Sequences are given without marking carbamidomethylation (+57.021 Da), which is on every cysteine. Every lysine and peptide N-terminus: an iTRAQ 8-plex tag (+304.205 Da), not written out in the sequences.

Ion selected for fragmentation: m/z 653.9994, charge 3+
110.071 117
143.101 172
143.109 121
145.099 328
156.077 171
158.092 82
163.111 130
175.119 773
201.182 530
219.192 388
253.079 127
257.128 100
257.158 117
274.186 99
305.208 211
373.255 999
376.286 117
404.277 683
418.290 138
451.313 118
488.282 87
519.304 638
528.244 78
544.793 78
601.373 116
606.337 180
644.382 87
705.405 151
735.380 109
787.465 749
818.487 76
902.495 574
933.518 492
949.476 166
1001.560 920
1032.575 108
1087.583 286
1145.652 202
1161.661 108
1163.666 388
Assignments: 156.08: y1 +H; 257.13: y2 +T; 528.24: y5 +AAE; 418.29: b1 +L; 735.38: b4 +SDD; 949.48: b6 +VD; 110.07: imm H
Ranking: {"LSDDVDLEQIAAETH": "65%", "other": "35%"}
Observed mass: 1958.976 Da

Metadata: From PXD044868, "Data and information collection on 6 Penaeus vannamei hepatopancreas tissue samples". Derived from Penaeus vannamei. Recorded for this sample: material: hepatopancreas; treatment: white spot syndrome virus infection; time: 12 h post infection. Digestion of the proteins employed trypsin. Which instrument? Q Exactive HF.